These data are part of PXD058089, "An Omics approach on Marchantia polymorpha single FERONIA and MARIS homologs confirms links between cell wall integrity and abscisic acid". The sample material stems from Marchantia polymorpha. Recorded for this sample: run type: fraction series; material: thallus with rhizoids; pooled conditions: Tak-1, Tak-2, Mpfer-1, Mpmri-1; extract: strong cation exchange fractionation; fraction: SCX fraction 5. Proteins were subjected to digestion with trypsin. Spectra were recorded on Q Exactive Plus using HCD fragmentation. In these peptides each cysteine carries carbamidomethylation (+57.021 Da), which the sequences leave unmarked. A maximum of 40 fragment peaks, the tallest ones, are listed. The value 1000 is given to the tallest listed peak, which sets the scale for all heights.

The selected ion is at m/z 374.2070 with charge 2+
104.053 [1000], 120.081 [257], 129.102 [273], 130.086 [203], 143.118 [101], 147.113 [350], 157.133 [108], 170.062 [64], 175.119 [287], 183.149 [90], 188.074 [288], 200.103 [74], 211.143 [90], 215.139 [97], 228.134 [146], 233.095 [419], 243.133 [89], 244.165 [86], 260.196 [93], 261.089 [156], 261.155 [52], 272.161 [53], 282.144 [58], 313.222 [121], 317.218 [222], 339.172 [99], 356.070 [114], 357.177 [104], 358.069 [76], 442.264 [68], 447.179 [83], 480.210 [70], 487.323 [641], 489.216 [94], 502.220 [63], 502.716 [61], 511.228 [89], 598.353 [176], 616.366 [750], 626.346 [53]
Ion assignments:
147.113 y1 +K
260.196 y2 +I
317.218 y3 +G
487.323 y5 +GL
244.165 y5^2
616.366 y6 +E
261.089 b2 +ME
129.102 y1-H2O
130.086 y1-NH3
598.353 y6-H2O
233.095 a2
228.134 int. GLG
357.177 int. EGLG
104.053 M immonium
Possible identities: {"MEGLGIK": "99%"}
PTMs: none
Monoisotopic mass: 746.3997 Da
Backbone bonds with an ion: 5 of 6
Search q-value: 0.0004
Protein's organism: Marchantia polymorpha
Precursor neutral mass: 746.399 Da
Residues whose order the peaks leave open: G3-L4